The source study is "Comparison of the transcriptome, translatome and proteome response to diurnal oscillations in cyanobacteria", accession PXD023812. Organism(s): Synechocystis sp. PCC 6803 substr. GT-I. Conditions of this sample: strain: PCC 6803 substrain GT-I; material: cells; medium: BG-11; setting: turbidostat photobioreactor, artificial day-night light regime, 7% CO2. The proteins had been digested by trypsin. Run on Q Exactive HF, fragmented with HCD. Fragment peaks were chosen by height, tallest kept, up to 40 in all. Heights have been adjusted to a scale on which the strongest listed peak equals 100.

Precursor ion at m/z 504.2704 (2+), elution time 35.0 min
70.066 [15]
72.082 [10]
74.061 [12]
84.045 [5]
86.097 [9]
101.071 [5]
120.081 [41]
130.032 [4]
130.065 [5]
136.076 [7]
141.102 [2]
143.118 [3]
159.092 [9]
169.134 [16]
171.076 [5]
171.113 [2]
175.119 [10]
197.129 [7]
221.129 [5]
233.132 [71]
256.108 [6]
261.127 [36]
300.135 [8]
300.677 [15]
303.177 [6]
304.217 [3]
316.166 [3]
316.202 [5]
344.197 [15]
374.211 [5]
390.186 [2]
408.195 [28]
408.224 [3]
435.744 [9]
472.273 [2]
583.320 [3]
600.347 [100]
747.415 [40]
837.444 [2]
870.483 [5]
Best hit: M[Oxidation]IFPGATVR
How sure: 0.90
Calculated monoisotopic mass: 1006.5270 Da
Intensity explained: 78%
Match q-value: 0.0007
Measured neutral mass: 1006.526 Da
Order taken from the database: M1-I2, P4-V8
Peak labels:
m/z 175.12: y1
m/z 600.35: y6
m/z 300.68: y6++
m/z 747.42: y7
m/z 374.21: y7++
m/z 261.13: b2
m/z 408.20: b3
m/z 583.32: y6-NH3
m/z 197.13: b2-CH4SO
m/z 344.20: b3-CH4SO
m/z 390.19: b3-H2O
m/z 233.13: a2
m/z 472.27: p-CH4SO++
m/z 70.07: imm. P
m/z 72.08: imm. V
m/z 74.06: imm. T
m/z 86.10: imm. L/I
m/z 120.08: imm. F